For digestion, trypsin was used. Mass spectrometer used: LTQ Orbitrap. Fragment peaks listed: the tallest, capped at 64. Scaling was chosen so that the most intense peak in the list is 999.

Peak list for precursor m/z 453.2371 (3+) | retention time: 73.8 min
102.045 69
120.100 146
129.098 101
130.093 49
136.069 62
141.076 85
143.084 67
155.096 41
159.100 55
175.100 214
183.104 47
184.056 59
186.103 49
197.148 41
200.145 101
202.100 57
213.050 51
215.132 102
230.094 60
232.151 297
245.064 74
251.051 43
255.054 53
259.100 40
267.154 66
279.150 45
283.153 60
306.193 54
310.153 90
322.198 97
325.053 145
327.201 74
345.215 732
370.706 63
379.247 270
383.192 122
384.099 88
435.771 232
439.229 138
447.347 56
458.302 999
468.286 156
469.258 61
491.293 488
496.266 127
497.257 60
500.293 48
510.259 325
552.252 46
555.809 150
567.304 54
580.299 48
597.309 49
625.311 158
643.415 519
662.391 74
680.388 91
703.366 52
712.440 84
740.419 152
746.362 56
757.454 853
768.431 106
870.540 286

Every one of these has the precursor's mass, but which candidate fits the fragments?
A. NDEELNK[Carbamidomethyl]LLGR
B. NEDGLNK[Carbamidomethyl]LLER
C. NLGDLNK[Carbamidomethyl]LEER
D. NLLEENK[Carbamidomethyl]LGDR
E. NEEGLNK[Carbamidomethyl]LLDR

NDEELNK[Carbamidomethyl]LLGR, choice A.

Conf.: strong, 90%
Peak annotations: b2-NH3 (213.05); y3 (345.22); y7++ (435.77); y4 (458.30); y8-H2O++ (491.29); y8++ (500.29); y9-H2O++ (555.81); y5 (643.42); y6 (757.45); y7 (870.54)